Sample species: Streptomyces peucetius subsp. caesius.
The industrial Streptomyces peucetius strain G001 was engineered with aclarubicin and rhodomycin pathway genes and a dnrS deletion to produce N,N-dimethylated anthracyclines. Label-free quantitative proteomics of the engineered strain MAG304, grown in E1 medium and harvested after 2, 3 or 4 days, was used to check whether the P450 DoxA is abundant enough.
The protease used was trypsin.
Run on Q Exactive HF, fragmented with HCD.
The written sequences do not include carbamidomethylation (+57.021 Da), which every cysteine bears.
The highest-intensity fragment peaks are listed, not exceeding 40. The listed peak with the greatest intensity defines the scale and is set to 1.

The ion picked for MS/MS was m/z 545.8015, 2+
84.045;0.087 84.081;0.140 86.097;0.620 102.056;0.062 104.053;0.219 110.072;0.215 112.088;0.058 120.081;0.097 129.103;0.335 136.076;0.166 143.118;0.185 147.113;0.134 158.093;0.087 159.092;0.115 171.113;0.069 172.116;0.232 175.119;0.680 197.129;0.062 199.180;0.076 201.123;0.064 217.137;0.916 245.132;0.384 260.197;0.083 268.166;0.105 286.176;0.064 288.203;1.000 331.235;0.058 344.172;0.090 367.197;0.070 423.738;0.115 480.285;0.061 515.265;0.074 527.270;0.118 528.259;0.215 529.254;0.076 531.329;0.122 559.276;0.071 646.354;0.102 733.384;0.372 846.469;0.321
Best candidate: MLLSDKDIR
Chance of being right: 99%
Also possible: none
Chemical formula: C46H83N13O15S
Theoretical neutral mass: 1089.5852 Da
Error: +2.9 ppm
Bonds covered: 7 of 8
Protein: dCTP deaminase, dUMP-forming (dcd, A0ABY6ICH6)
Measured neutral mass: 1089.588 Da
Order not shown by the fragments: K6-D7
Peaks accounted for: 84.081 [K-NH3 immonium], 86.097 [L/I immonium], 104.053 [M immonium], 112.088 [R-NH3 immonium], 158.093 [y1-NH3+], 175.119 [y1+], 201.123 [int. LS], 217.137 [a2+], 245.132 [b2+], 288.203 [y2+], 367.197 [y6++], 423.738 [y7++], 480.285 [y8++], 531.329 [y4+], 646.354 [y5+], 733.384 [y6+], 846.469 [y7+]